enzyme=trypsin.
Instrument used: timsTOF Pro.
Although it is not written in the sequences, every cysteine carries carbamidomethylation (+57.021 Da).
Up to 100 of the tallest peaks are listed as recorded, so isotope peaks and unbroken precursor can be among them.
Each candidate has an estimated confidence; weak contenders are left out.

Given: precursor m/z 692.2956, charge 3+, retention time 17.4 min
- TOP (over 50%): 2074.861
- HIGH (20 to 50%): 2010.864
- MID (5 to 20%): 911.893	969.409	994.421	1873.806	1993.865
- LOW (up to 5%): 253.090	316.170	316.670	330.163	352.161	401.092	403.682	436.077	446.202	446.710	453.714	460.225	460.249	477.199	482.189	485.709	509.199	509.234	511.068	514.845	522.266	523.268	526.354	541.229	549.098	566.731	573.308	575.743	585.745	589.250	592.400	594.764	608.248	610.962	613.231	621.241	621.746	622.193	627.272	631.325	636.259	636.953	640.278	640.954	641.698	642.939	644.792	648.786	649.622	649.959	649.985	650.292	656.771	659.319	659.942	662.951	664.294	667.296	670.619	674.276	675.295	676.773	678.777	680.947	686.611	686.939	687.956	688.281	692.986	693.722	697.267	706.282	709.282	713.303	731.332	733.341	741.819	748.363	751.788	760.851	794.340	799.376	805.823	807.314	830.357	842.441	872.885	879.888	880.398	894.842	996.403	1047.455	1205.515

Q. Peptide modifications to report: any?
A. Yes. Modification entry: oxidation on M7 and oxidation on M8.

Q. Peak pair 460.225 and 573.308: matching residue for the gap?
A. The separation is 113.083, consistent with leucine or isoleucine (L/I) at residue mass 113.084.

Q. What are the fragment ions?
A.
- y4, 460.225
- y5 +L, 573.308
- y6 +C, 733.341
- y8 +CT, 994.421
- y13^2, 805.823
- y15^2 +VL, 911.893
- y16^2 +D, 969.409
- b2 +HD, 253.090
- b3 +V, 352.161
- b5 +LG, 522.266
- b6 +H, 659.319
- b6^2, 330.163
- b7^2 +M(+15.99), 403.682
- b8^2 +M(+15.99), 477.199
- b9^2 +Q, 541.229
- b10^2 +C, 621.241
- b12^2 +TC, 751.788
- y10-CH4SO, 1205.515
- y15-CH4SO^2, 879.888
- y16-CH4SO, 1873.806
- a6, 631.325
- prec-NH3^3, 686.611
- prec, 2074.861
- b10^2 M+1, 621.746
- prec-NH3^3 M+1, 686.939

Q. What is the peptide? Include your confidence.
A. HDVLGHM(+15.99)M(+15.99)QCTCLGNNR
Probability correct: 0.99
Runners-up: none

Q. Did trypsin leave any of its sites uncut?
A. Count: 0.

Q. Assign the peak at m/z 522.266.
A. The ion observed at m/z 522.266 is b5. It represents the first 5 residues (HDVLG), charge 1+.

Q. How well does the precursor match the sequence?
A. Calculation gives m/z 692.2940, hence an error of +2.3 ppm.